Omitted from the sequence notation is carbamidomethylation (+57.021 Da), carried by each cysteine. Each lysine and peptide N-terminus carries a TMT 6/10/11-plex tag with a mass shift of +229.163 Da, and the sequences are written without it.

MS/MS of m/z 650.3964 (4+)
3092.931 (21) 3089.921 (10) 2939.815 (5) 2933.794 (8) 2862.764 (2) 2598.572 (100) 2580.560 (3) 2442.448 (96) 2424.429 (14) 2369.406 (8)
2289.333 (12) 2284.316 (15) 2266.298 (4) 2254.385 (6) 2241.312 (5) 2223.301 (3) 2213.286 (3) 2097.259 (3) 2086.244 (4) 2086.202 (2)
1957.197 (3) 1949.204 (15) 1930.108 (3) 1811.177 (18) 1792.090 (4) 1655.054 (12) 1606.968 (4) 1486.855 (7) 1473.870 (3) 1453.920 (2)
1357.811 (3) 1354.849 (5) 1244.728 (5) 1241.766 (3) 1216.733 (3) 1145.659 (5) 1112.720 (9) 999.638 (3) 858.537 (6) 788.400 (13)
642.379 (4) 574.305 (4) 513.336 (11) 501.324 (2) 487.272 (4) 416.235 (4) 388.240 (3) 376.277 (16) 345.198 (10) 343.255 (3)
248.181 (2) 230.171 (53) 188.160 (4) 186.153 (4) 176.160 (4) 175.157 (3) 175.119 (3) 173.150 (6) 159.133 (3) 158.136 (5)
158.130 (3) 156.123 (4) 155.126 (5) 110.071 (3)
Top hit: DAASVDKVLELKEHK
Chance of being right: 99%
Close rivals: n/a
Modifications: only the fixed ones
Molecular formula: C105[13C]16H204N24[15N]4O33
Calculated monoisotopic mass: 2597.5564 Da
Precursor mass error: +0.0 ppm
Intensity explained: 50%
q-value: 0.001
Species: Homo sapiens
Neutral mass: 2597.556 Da
Residues the ladder does not order: V5-D6
Ion assignments: {"2598.57": "prec", "230.17": "whole tag", "1811.18": "y9", "376.28": "y1", "788.40": "b6", "513.34": "y2", "345.20": "b1", "1112.72": "y5", "1486.86": "b10", "2254.39": "y14", "1354.85": "y7", "1244.73": "b8", "1145.66": "b7", "416.24": "b2", "487.27": "b3", "642.38": "y3", "574.31": "b4", "2086.24": "b13", "1357.81": "b9", "110.07": "imm H", "388.24": "a2", "2223.30": "b14", "999.64": "y4", "1957.20": "b12", "1216.73": "a8", "1241.77": "y6", "1453.92": "y8"}

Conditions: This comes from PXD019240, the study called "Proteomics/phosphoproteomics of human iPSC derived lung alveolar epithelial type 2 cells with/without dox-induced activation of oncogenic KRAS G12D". The sample comes from Homo sapiens. Conditions of this sample: strain: iPSC line with NKX2-1 GFP and SFTPC tdTomato reporters; material: iPSC-derived alveolar epithelial type 2 cells; genotype: doxycycline-inducible KRAS G12D in AAVS1; extract: whole proteome; tmt mix: doxycycline vs vehicle. Protease: trypsin. Data were collected on Q Exactive HF-X. Note that fragments of known charge are reported as if singly charged.